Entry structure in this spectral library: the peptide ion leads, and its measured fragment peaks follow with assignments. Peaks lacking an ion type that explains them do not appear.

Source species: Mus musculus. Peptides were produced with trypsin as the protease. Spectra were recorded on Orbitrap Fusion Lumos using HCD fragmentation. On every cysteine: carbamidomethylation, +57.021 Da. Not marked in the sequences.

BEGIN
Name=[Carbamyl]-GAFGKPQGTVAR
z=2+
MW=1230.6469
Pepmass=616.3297
Ion m/z | Rel. Int. | annotation
---: | ---: | ---:
120.081 | 118 | immonium F
172.072 | 61 | b(2)
175.119 | 39 | y(1)
186.124 | 195 | internal GK
246.156 | 10 | y(2)
291.145 | 58 | a(3)
319.140 | 116 | b(3)
333.193 | 73 | internal FGK
356.193 | 16 | y(7)-17^2
364.706 | 48 | y(7)^2
376.162 | 57 | b(4)
404.229 | 10 | internal AFGK
428.753 | 41 | y(8)^2
457.264 | 52 | y(9)^2
486.247 | 16 | b(5)-18
503.291 | 35 | y(5)
530.798 | 78 | y(10)^2
566.315 | 22 | y(11)^2
607.327 | 19 | parent-18^2
607.819 | 80 | parent-17^2
631.355 | 23 | y(6)
710.393 | 17 | y(7)-18
711.382 | 28 | y(7)-17
728.404 | 999 | y(7)
856.499 | 36 | y(8)
913.520 | 156 | y(9)
1060.586 | 25 | y(10)
END
Conf.: 90%

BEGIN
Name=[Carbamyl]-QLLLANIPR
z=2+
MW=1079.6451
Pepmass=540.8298
Ion m/z | Rel. Int. | annotation
---: | ---: | ---:
172.072 | 664 | b(1)
272.171 | 164 | y(2)
285.155 | 791 | b(2)
398.239 | 222 | b(3)
499.298 | 291 | y(4)
570.334 | 634 | y(5)
683.419 | 999 | y(6)
796.499 | 668 | y(7)
909.592 | 400 | y(8)
END
Conf.: 90%

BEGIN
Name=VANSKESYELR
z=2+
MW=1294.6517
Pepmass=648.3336
Ion m/z | Rel. Int. | annotation
---: | ---: | ---:
143.117 | 183 | a(2)
171.112 | 300 | b(2)
175.118 | 196 | y(1)
202.081 | 83 | internal NS
216.134 | 160 | internal SK
285.155 | 169 | b(3)
288.203 | 527 | y(2)
372.186 | 149 | b(4)
462.743 | 136 | y(7)^2
482.265 | 80 | b(5)-18
506.256 | 144 | y(8)^2
554.769 | 89 | y(9)-17^2
563.280 | 656 | y(9)^2
598.799 | 745 | y(10)^2
639.324 | 275 | parent-18^2
639.825 | 407 | parent-17^2
667.342 | 518 | y(5)
796.383 | 999 | y(6)
924.475 | 401 | y(7)
1011.510 | 466 | y(8)
1125.538 | 295 | y(9)
1179.545 | 115 | y(10)-17
END
Conf.: 99%

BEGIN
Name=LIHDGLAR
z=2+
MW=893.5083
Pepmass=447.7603
Ion m/z | Rel. Int. | annotation
---: | ---: | ---:
158.092 | 19 | y(1)-17
175.119 | 92 | y(1)
199.180 | 248 | a(2)
223.155 | 11 | internal IH-28
227.175 | 27 | b(2)
229.128 | 23 | y(2)-17
246.156 | 10 | y(2)
251.151 | 32 | internal IH
253.093 | 101 | internal HD
325.671 | 26 | y(6)-18^2
334.677 | 999 | y(6)^2
346.224 | 31 | b(3)-18
359.240 | 13 | y(3)
364.235 | 62 | b(3)
391.220 | 117 | y(7)^2
416.262 | 312 | y(4)
423.199 | 22 | internal IHDG
479.263 | 10 | b(4)
514.263 | 15 | y(5)-17
531.288 | 447 | y(5)
651.316 | 29 | y(6)-17
668.347 | 451 | y(6)
END
Conf.: 99%